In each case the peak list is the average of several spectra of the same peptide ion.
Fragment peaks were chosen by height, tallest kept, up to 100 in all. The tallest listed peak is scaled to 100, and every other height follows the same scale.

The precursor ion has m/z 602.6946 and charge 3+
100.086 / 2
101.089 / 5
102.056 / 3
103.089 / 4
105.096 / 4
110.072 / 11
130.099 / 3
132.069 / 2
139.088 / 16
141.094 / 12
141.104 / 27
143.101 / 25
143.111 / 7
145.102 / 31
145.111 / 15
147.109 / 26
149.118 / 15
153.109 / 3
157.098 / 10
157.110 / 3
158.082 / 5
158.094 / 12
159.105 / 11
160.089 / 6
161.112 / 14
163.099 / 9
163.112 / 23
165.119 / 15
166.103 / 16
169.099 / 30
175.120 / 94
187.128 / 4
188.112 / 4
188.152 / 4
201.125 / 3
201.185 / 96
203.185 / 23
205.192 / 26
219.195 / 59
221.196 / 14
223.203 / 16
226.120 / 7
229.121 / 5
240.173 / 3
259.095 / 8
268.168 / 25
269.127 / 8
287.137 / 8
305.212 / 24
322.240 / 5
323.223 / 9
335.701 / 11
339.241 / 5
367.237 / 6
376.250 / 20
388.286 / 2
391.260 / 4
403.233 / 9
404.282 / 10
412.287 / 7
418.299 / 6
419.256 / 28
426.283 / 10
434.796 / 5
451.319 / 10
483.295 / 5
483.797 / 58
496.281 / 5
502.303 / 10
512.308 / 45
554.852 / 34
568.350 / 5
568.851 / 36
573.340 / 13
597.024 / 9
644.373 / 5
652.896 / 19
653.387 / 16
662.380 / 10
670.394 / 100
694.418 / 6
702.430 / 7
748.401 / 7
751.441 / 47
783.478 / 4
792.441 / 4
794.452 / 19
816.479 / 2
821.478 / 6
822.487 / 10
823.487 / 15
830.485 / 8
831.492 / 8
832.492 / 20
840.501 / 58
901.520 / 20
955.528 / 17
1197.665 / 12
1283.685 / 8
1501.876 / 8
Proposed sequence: [iTRAQ8plex]-NK[iTRAQ8plex]DGIPAVVER
Match confidence: 99%
Could also be: none in contention
Mods: an iTRAQ 8-plex tag on the N-terminus and an iTRAQ 8-plex tag on K2 | Formula: C65[13C]14H136N22[15N]2O23 | Intensity explained: 41% | Cleavages seen: 9 of 10 | Protein's organism: Escherichia coli
Marked peaks: 670.39 is y6, 175.12 is y1, 840.50 is y8, 483.80 is b3^2, 512.31 is b4^2, 568.85 is b5^2, 419.26 is b1, 268.17 is int GIP, 305.21 is tag ion, 652.90 is b7^2, 955.53 is y9, 653.39 is b7^2 iso1, 573.34 is y5, 158.09 is y1-17, 335.70 is y6^2, 426.28 is b2^2, 822.49 is y8-18, 502.30 is y4, 597.02 is precursor-17^3, 403.23 is y3, 287.14 is y2-17, 702.43 is b8^2, 367.24 is int PAVV, 694.42 is y10^2, 496.28 is int PAVVE, 783.48 is y7, 391.26 is a1, 102.06 is imm E, 157.11 is y1-18, 816.48 is b10^2

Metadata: The sample originates from Escherichia coli. The experiment used HCD for fragmentation.